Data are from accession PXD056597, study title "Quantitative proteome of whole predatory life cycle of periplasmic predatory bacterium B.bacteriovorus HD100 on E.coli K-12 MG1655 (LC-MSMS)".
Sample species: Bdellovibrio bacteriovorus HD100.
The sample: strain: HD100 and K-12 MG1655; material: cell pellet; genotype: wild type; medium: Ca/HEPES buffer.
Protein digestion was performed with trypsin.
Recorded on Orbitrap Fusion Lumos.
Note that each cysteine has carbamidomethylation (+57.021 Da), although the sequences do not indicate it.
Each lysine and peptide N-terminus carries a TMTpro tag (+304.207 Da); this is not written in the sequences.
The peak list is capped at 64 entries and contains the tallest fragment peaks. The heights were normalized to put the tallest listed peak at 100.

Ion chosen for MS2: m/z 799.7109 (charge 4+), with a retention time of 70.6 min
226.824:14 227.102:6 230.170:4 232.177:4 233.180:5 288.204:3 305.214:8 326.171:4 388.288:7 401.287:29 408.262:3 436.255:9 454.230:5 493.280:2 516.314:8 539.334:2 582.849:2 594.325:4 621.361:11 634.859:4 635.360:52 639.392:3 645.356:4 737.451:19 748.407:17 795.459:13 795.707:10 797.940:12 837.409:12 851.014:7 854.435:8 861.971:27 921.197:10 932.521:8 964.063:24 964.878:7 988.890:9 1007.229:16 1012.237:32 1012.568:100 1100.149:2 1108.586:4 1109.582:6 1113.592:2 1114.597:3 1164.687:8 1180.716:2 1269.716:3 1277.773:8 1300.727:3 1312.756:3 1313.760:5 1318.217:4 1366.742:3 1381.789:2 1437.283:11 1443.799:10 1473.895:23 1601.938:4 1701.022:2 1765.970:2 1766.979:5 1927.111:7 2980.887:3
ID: MGTNEKPEVQPVISKEDLLR
Reliability: 0.99
Calculated mass: 3194.8155 Da; Precursor error: -0.3 ppm; Matched intensity: 53%; Bond coverage: 15 of 19; Source protein: Putative Mg chelatase (Bd2797, Q6MJI0); Taxon: Bdellovibrio bacteriovorus; Neutral mass: 3194.814 Da; Order taken from the database: N4-E5, P7-E8, P11-V12, L19-R20
Peak identities: 227.102 -> int PE, 288.204 -> y2, 305.214 -> whole tag, 326.171 -> int PEV, 401.287 -> y3, 408.262 -> a1, 436.255 -> b1, 454.230 -> int PEVQ, 493.280 -> b2, 516.314 -> y4, 539.334 -> y6^2, 582.849 -> y7^2, 594.325 -> b3, 635.360 -> b6^2, 639.392 -> y8^2, 645.356 -> y5, 737.451 -> y10^2, 748.407 -> b8^2, 795.459 -> precursor-17^4, 795.707 -> precursor-17^4+i, 797.940 -> b9^2, 837.409 -> b5, 851.014 -> y12^2, 861.971 -> b10^2, 932.521 -> b17^3, 964.063 -> y14^2, 1164.687 -> y7, 1269.716 -> b6, 1277.773 -> y8, 1473.895 -> y10, 1701.022 -> y12, 1927.111 -> y14